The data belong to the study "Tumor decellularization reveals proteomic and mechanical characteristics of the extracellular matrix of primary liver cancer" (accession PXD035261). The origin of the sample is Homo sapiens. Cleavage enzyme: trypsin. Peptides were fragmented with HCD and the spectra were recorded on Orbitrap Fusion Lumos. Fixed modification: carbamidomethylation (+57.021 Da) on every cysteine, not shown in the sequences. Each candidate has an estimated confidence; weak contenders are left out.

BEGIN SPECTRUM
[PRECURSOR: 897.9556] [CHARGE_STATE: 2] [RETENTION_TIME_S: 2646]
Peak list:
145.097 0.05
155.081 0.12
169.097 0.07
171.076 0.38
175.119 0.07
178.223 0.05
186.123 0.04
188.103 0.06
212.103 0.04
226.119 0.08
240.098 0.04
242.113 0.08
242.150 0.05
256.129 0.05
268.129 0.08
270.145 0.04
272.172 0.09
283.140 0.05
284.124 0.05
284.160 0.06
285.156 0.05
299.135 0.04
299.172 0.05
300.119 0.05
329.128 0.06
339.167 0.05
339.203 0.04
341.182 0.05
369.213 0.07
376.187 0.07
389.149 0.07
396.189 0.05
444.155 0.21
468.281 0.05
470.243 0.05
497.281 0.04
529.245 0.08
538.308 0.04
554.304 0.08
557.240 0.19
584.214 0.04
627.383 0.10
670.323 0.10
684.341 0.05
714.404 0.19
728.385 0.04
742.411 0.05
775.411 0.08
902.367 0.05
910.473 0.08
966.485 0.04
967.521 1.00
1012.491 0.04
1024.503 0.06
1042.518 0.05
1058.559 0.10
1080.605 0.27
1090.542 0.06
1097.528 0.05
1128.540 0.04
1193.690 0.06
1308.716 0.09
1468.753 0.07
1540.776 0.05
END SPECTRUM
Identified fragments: 175.12 = y1 +R; 272.17 = y2 +P; 627.38 = y5 +EII; 742.41 = y6 +D; 967.52 = y8 +PQ; 1080.61 = y9 +I; 1193.69 = y10 +I; 1308.72 = y11 +D; 1468.75 = y12 +C; 256.13 = b3 +SAP; 584.21 = b6-H2O; 329.13 = int(PAC); 339.20 = int(IPQ); 389.15 = int(CDI); 444.16 = int(PACD); 557.24 = int(PACDI); 670.32 = int(PACDII)
First choice: SAPACDIIPQDEIIPR (prob. 99%)
Mods: only the fixed ones
Error: -0.9 ppm
Matched intensity: 45%
Bond coverage: 10 of 15
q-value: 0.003
Source protein: Carbohydrate sulfotransferase 4 (CHST4, Q8NCG5)
Residues: 134-149
Taxon: Homo sapiens
Precursor neutral mass: 1793.897 Da
Residues the ladder does not order: S1-P3, P9-Q10, E12-I14